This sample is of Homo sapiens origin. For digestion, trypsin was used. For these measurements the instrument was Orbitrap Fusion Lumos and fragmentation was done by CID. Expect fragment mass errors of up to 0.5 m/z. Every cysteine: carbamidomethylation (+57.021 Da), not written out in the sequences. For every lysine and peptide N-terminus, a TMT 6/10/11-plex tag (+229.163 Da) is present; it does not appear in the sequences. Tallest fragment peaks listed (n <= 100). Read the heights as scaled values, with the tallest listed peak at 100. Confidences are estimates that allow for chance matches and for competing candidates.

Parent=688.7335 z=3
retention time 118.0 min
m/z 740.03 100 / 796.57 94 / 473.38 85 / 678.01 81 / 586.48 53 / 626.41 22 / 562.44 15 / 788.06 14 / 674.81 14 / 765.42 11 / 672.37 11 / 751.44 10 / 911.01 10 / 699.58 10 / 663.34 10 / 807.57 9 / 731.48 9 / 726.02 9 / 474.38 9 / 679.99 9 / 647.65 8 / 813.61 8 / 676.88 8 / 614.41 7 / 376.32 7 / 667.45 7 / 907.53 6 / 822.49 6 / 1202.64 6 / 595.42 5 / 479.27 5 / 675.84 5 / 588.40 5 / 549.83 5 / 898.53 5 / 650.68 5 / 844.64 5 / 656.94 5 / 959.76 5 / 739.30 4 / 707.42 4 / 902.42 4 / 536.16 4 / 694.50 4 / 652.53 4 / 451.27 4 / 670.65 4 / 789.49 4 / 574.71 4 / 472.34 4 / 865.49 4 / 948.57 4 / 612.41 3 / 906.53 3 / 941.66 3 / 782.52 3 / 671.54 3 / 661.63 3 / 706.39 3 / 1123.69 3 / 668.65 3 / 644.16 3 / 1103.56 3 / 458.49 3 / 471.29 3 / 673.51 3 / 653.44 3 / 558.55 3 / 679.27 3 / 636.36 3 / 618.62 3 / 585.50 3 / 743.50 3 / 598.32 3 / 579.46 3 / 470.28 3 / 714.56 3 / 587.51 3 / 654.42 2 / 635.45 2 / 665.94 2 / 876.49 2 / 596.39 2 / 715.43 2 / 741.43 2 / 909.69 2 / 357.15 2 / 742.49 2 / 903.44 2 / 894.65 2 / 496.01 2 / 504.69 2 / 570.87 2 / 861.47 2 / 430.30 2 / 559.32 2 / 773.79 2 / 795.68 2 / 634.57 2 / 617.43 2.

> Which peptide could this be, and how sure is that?
- DLHVLSNDQNILPK (99%)

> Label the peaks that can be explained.
b11++	740.03
b12++	796.57
y2	473.38
y3	586.48
b9++	626.41
b8++	562.44
b10-H2O++ or b10-NH3++	674.81
y4	699.58
b5	807.57
y2 isotope	474.38
y5	813.61
y1	376.32
b3	595.42
b4	694.50
b5-H2O	789.49
y6	941.66
b8	1123.69
y3 isotope	587.51
b3 isotope	596.39
b6	894.65
a2	430.30
y5-H2O	795.68

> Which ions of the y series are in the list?
y1, y2, y3, y4, y5 and y6.